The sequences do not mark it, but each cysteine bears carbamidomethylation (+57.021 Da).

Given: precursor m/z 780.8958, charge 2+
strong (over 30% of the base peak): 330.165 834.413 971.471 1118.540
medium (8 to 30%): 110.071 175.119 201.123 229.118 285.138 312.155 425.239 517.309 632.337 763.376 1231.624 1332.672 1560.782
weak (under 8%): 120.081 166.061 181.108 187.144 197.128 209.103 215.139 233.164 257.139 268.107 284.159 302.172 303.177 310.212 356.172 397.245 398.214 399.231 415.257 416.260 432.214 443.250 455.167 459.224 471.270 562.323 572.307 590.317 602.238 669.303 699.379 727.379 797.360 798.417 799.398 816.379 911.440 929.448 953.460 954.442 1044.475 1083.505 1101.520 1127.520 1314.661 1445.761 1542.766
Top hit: DITLFHAMDTLQR [almost certain, 99%]
Molecular formula: C68H109N19O21S; Calculated mass: 1559.7766 Da; Matched intensity: 94%; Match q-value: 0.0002; Order taken from the database: none
Assigned peaks: 175.119 (y1), 303.177 (y2), 416.260 (y3), 517.309 (y4), 632.337 (y5), 763.376 (y6), 834.413 (y7), 971.471 (y8), 1118.540 (y9), 1231.624 (y10), 1332.672 (y11), 1445.761 (y12), 229.118 (b2), 330.165 (b3), 443.250 (b4), 590.317 (b5), 727.379 (b6), 798.417 (b7), 929.448 (b8), 1044.475 (b9), 399.231 (y3-17), 953.460 (y8-18), 954.442 (y8-17), 1101.520 (y9-17), 1314.661 (y11-18), 312.155 (b3-18), 425.239 (b4-18), 572.307 (b5-18), 911.440 (b8-18), 1127.520 (b10-18), 201.123 (a2), 302.172 (a3), 415.257 (a4), 562.323 (a5), 699.379 (a6), 1560.782 (parent), 181.108 (HA-28 internal), 187.144 (IT-28 internal), 197.128 (IT-18 internal), 209.103 (HA internal), 215.139 (IT internal), 356.172 (FHA internal), 455.167 (HAMD internal), 110.071 (Imm-H), 120.081 (Imm-F)

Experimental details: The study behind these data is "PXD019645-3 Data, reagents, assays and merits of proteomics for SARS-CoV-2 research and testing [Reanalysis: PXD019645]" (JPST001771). The sample: material: cells. The digest was prepared with trypsin. The measurements were made on Orbitrap Fusion Lumos.